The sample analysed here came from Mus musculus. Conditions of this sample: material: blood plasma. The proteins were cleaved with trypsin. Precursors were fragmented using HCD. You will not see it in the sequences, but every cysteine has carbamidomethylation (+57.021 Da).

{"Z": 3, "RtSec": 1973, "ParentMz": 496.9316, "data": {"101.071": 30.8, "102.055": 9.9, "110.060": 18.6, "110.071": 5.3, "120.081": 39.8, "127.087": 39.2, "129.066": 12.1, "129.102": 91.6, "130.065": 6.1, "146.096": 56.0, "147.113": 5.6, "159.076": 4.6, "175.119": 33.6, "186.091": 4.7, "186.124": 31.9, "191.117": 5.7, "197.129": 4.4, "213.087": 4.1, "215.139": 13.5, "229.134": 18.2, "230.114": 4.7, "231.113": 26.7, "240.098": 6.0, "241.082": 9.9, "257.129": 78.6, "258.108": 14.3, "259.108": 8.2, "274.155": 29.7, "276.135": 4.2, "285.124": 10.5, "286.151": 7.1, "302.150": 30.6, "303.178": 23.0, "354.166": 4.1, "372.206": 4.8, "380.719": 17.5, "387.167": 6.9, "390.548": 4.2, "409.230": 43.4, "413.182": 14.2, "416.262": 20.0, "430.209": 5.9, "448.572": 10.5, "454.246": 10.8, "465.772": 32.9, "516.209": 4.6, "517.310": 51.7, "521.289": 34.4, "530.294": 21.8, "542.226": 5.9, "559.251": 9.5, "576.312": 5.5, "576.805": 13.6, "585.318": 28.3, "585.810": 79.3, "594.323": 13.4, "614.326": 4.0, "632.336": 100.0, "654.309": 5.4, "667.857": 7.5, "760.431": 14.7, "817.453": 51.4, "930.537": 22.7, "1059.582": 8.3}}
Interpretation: [+26.0157]-QFQELGKDTLQR
Estimated probability: 80%
Other candidates: none in contention
Observed mass: 1487.773 Da
Peak labels: immonium Q = 101.071, immonium E = 102.055, immonium F = 120.081, a(1) = 127.087, y(1) = 175.119, int. GK = 186.124, int. TL-H2O = 197.129, int. TL = 215.139, int. QE-CO = 230.114, int. QE-H2O = 240.098, int. QE = 258.108, a(2) = 274.155, int. FQ = 276.135, b(2)-NH3 = 285.124, y(2)-NH3 = 286.151, b(2) = 302.150, y(2) = 303.178, y(6)-NH3^2+ = 372.206, y(6)^2+ = 380.719, y(7)^2+ = 409.230, b(3)-NH3 = 413.182, y(3) = 416.262, b(3) = 430.209, y(8)^2+ = 465.772, y(4) = 517.310, y(9)-H2O^2+ = 521.289, y(9)^2+ = 530.294, b(4)-NH3 = 542.226, b(4) = 559.251, y(10)-H2O^2+ = 585.318, y(10)-NH3^2+ = 585.810, y(10)^2+ = 594.323, y(5)-H2O = 614.326, y(5) = 632.336, y(11)^2+ = 667.857, y(6) = 760.431, y(7) = 817.453, y(8) = 930.537, y(9) = 1059.582